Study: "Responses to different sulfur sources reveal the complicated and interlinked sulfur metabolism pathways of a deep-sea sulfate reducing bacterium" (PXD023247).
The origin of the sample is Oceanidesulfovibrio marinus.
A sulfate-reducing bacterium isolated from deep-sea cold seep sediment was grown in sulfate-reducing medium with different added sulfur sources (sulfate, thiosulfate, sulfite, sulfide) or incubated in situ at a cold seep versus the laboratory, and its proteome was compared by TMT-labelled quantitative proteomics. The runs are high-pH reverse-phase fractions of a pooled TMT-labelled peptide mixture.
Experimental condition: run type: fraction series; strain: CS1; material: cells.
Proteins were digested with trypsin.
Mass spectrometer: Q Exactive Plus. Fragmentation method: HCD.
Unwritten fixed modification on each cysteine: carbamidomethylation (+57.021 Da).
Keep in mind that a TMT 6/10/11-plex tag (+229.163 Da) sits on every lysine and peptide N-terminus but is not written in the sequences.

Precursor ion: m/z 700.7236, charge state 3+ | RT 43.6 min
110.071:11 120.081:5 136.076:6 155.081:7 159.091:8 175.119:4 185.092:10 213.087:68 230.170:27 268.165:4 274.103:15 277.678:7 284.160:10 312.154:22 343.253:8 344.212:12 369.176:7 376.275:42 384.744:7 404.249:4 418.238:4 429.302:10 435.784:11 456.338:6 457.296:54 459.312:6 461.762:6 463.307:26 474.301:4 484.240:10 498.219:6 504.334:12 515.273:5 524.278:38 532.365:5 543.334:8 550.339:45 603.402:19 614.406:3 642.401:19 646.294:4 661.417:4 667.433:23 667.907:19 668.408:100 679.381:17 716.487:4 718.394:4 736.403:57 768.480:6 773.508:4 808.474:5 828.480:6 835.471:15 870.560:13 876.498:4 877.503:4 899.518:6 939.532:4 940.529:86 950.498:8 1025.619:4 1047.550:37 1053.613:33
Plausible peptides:
- NIPLTGDIPDVGESSK, probability 99%
Molecular formula: C86[13C]8H156N20[15N]2O31
Monoisotopic mass: 2099.1516 Da
Share of listed intensity explained: 66%
Protein match: ABC transporter substrate-binding protein (DQK91_13695, A0A6P1ZF97)
Position in protein: 29-44
Observed mass: 2099.149 Da
Order not shown by the fragments: P3-L4, G6-D7
Matched peaks: int. PD-CO at 185.092; int. PD at 213.087; tag ion at 230.170; int. TGD at 274.103; int. PDV at 312.154; b1 at 344.212; int. PDVG at 369.176; y1 at 376.275; y6(2+) at 418.238; a2 at 429.302; b2 at 457.296; y2 at 463.307; int. PLTGD at 484.240; int. PDVGE at 498.219; y8-H2O(2+) at 515.273; y8(2+) at 524.278; y3 at 550.339; b4 at 667.433; y4 at 679.381; y5-H2O at 718.394; y5 at 736.403; b5 at 768.480; b6-NH3 at 808.474; y6 at 835.471; b7 at 940.529; y7 at 950.498; a8 at 1025.619; y8 at 1047.550; b8 at 1053.613